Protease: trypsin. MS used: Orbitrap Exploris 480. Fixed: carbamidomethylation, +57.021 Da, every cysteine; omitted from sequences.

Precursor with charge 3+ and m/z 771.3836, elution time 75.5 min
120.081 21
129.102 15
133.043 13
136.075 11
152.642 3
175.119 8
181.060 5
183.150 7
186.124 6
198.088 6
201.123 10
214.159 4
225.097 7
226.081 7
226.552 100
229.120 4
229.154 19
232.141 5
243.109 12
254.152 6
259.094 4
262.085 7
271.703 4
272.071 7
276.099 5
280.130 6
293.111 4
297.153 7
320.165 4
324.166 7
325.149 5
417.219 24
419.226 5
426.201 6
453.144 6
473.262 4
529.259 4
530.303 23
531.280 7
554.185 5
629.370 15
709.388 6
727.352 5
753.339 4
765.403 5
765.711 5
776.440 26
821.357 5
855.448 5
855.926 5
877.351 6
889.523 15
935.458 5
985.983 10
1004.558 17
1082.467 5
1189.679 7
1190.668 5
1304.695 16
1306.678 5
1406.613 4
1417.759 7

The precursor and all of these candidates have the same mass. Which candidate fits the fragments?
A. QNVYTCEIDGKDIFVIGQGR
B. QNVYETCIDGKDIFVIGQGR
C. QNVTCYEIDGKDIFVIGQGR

C, QNVTCYEIDGKDIFVIGQGR.

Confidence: confident, 99%
Peak labels:
120.081	Imm-F
133.043	Imm-C(cam)
136.075	Imm-Y
175.119	y1
186.124	internal GK
201.123	internal VT
225.097	b2-H2O
226.081	b2-NH3
229.120	internal ID
232.141	y2
243.109	b2
262.085	internal TC
293.111	internal YE
324.166	b3-H2O
325.149	b3-NH3
417.219	y4
426.201	b4-NH3
453.144	internal CYE
530.303	y5
629.370	y6
709.388	y13++
765.403	y14-NH3++
765.711	parent-NH3+++
776.440	y7
855.448	y15++
877.351	b7-H2O
889.523	y8
935.458	y16++
985.983	y17++
1004.558	y9
1189.679	y11
1304.695	y12
1417.759	y13